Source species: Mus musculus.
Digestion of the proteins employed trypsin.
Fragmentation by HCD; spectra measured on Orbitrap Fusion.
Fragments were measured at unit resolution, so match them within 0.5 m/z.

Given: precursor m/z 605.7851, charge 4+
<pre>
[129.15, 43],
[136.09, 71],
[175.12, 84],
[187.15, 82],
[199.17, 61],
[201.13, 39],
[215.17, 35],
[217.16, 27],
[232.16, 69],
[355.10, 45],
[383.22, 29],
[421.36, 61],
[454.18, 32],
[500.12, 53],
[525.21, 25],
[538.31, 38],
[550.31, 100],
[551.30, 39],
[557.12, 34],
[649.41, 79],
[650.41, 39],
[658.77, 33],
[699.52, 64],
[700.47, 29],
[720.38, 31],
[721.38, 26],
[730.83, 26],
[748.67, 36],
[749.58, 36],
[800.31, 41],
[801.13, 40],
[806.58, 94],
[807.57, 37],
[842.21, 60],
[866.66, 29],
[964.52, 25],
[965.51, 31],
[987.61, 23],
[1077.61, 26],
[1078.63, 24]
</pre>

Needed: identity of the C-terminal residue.
Arginine, i.e. R.

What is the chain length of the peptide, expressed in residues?
Its length is 22 residues.

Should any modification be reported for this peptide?
No, there is none to report.

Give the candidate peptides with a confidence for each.
EAGDVCYADVYRDGTGVVEFVR (confidence 99%)

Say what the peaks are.
175.12 (y1+ +R), 421.36 (y3+ +FV), 550.31 (y4+ +E), 649.41 (y5+ +V), 1078.63 (y10+), 699.52 (y12++ +YR), 806.58 (y14++ +DV), 538.31 (y14+++), 842.21 (y15++ +A), 201.13 (b2+ +EA), 720.38 (b13-H2O++ or b7-H2O+), 136.09 (imm. Y), 551.30 (y4+ isotope), 650.41 (y5+ isotope)

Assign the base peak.
At m/z 550.31 the ion is y4+, which denotes the last 4 residues (EFVR), charge 1+.

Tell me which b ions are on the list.
b2.